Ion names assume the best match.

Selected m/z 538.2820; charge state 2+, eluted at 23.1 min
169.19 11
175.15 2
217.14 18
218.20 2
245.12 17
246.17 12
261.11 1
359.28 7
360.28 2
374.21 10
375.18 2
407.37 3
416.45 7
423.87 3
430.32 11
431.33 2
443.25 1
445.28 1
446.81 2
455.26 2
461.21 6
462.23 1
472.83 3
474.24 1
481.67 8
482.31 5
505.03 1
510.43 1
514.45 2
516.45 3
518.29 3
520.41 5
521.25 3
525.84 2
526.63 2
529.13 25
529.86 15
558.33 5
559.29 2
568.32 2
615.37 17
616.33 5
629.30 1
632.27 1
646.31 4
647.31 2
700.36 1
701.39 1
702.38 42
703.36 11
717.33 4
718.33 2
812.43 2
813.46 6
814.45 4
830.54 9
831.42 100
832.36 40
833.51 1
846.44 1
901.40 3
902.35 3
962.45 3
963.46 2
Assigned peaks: [(175.15, "y1"), (246.17, "y2"), (359.28, "y3"), (430.32, "y4"), (558.33, "y5"), (615.37, "y6"), (702.38, "y7"), (831.42, "y8"), (416.45, "y8²⁺"), (962.45, "y9"), (481.67, "y9²⁺"), (245.12, "b2"), (374.21, "b3"), (461.21, "b4"), (518.29, "b5"), (646.31, "b6"), (717.33, "b7"), (830.54, "b8"), (901.40, "b9"), (217.14, "a2"), (529.13, "p-H2O²⁺"), (360.28, "y3 iso1"), (375.18, "b3 iso1"), (431.33, "y4 iso1"), (462.23, "b4 iso1"), (559.29, "y5 iso1"), (616.33, "y6 iso1"), (647.31, "b6 iso1"), (703.36, "y7 iso1"), (718.33, "b7 iso1"), (832.36, "y8 iso1"), (963.46, "y9 iso1")]
Ranking:
1. LMESGQALAR	high
Modifications: none
Monoisotopic mass: 1074.5492 Da
Mass error: +0.2 ppm
Share of listed intensity explained: 81%
Bond coverage: 9 of 9
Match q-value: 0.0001
Organism: Chlamydomonas reinhardtii
Order taken from the database: none

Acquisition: organism=Chlamydomonas reinhardtii. Co-fractionation mass spectrometry (CF-MS) of Chlamydomonas reinhardtii native protein extracts, used to find conserved plant protein complexes. Whole-organism extract of strain UTEX 90 was separated by size exclusion and by ion exchange chromatography. An attempted nuclear extract of the cell-wall-less strain UTEX 2337 was separated by size exclusion. Each fraction was analysed by LC-MS/MS. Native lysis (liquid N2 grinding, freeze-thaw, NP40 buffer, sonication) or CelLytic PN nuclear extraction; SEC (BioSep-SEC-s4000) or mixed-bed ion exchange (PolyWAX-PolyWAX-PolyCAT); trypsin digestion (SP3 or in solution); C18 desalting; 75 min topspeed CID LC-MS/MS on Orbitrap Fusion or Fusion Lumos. Digest: trypsin. Fragmentation used: CID. Fragment masses are of low resolution, good to about 0.5 m/z.